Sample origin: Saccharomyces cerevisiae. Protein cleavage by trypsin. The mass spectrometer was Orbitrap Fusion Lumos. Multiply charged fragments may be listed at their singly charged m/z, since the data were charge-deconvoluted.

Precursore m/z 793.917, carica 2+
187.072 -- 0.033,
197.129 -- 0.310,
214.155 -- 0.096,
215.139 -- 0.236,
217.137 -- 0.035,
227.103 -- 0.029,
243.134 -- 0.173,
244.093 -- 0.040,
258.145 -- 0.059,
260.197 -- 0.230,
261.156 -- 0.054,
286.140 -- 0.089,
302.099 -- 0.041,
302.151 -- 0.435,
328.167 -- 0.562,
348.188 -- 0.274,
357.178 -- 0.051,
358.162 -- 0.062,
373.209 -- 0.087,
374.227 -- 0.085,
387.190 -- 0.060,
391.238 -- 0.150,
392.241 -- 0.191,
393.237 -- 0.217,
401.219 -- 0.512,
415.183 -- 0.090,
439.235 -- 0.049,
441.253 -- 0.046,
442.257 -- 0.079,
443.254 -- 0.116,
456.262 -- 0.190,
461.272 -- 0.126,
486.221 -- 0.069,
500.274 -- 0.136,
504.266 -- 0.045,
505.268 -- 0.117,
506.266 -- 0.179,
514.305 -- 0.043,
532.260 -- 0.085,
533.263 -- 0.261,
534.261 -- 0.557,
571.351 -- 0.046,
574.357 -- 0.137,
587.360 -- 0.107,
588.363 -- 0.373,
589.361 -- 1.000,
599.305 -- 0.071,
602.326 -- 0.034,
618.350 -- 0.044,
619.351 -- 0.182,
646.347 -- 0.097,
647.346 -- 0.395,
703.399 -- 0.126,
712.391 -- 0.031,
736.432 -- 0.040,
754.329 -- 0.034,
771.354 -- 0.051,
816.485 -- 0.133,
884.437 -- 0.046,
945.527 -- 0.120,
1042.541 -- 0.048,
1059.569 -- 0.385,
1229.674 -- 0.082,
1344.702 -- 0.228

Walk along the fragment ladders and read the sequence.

Precursor (2+) at m/z 793.917: neutral mass 1585.819 Da.

y series | from C-terminus | start H2O + H+ (19.018):
y2 261.156: +242.138 = a gap that may be E + L/I, or K + N (this step gives no order)
y3 348.188: +87.032 = S
y4 461.272: +113.084 = L/I
y5 574.357: +113.085 = L/I
y6 703.399: +129.042 = E
y7 816.485: +113.086 = L/I
y8 945.527: +129.042 = E
y9 1059.569: +114.042 = N
y11 1229.674: +170.105 = a gap that may be A + V, or G + L/I (this step gives no order)
y12 1344.702: +115.028 = D
From the final y ion to the full peptide (MH+): 242.12 = a gap that may be E + L/I, or K + N (this step gives no order)

Take a proton (1.007) as the start and read the b series from the N-terminus:
b2 243.134: +242.127 = a gap that may be E + L/I, or K + N (this step gives no order)
b3 358.162: +115.028 = D
b4 415.183: +57.021 = G
b ion 771.354: +356.171 = unidentified residues
b ion 884.437: +113.083 = L/I

Given the precursor mass, the b ion at 415.183 and the y ion at 1059.569 break bonds that are 113.08 apart: L/I

Sequence with mass gaps: [242.127 Da]DGLNELELLS[242.138 Da]. Any L could be I.

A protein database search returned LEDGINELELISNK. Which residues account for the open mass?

242.127 Da is LE, whose residues add up to 242.127.
242.138 Da is NK, whose residues add up to 242.138.
Total: 1585.820 Da calculated, 1585.819 Da from the precursor.

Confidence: 0.99
Fragment matches: 1059.569 [y9]; 348.188 [y3]; 215.139 [a2]; 1344.702 [y12]; 243.134 [b2]; 574.357 [y5]; 816.485 [y7]; 461.272 [y4]; 703.399 [y6]; 945.527 [y8]; 443.254 [int. ELIS]; 415.183 [b4]; 286.140 [int. DGI]; 1229.674 [y11]; 486.221 [int. NELE]; 358.162 [b3]; 387.190 [a4]; 261.156 [y2]; 771.354 [b7]; 357.178 [int. INE]; 1042.541 [y9-NH3]; 884.437 [b8]; 302.099 [int. EDG]; 754.329 [b7-NH3]